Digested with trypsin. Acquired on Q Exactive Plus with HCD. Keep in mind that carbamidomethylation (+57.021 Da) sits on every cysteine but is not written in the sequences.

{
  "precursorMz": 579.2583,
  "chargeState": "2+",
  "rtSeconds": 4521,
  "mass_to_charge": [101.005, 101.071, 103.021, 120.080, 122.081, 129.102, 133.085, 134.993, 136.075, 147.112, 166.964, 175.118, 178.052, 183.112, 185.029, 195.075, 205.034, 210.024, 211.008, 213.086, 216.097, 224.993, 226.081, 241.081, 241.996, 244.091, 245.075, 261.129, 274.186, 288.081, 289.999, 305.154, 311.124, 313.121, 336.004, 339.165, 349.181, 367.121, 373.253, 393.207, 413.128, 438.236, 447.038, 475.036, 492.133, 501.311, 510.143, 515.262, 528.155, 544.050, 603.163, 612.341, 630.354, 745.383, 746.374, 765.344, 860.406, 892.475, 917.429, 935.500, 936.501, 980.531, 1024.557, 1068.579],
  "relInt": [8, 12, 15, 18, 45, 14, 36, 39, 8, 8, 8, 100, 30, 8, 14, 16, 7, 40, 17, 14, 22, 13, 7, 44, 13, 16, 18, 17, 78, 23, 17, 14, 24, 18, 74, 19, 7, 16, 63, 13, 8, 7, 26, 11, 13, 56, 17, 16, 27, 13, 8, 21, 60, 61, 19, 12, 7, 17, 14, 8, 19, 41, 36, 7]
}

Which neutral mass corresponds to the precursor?
Computed: 1156.502 Da. Method: (m/z − 1.00728) × 2.

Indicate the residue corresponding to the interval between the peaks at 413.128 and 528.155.
A gap of 115.027 fits aspartate (D), residue mass 115.027.

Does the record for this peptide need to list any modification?
Yes. What should be reported: cyclisation to pyroglutamate on the N-terminus.

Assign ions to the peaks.
175.118 y1, 274.186 y2, 373.253 y3, 745.383 y6, 630.354 y5, 501.311 y4, 241.081 b2, 528.155 b5, 288.081 internal-GDD, 612.341 y5-H2O, 510.143 b5-H2O, 917.429 y8, 213.086 a2, 101.071 immonium Q, 413.128 b4, 860.406 y7

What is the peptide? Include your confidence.
[Gln->pyro-Glu]-QEGDDEQVVR (prob. 0.99)